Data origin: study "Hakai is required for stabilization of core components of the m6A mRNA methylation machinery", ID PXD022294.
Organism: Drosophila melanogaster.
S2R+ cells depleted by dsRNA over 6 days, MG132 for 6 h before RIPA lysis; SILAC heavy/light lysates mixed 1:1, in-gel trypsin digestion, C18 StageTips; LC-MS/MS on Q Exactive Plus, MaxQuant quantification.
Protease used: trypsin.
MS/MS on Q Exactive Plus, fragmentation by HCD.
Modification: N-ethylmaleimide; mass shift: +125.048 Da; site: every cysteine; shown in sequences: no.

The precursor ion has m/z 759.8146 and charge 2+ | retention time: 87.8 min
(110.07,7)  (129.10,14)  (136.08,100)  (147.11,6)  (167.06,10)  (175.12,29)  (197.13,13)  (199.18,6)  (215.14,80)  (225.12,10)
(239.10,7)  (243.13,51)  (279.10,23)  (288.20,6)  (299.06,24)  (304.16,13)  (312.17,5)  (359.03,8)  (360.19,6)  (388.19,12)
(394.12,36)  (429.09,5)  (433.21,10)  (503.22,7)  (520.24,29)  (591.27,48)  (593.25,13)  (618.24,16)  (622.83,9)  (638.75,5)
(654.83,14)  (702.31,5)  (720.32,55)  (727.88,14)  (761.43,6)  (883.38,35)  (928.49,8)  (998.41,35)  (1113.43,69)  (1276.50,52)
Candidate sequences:
  ELYDDYEASEER [0.99]
PTMs: none; Chemical formula: C64H91N15O28; Error: -0.8 ppm; Backbone bonds with an ion: 10 of 11; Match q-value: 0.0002; From protein: Shattered (shtd, Q9VXV3); Measured neutral mass: 1517.615 Da; Order not shown by the fragments: E1-L2
Peaks accounted for: Imm-Y at 136.08, a2 at 215.14, y9 at 1113.43, y6 at 720.32, y10 at 1276.50, b2 at 243.13, y5 at 591.27, YDD internal at 394.12, y8 at 998.41, y7 at 883.38, y1 at 175.12, y4 at 520.24, YD internal at 279.10, b5-H2O at 618.24, y2 at 304.16, b3-H2O at 388.19, y3 at 433.21, b2-H2O at 225.12, b4-H2O at 503.22, y10(2+) at 638.75, y6-H2O at 702.31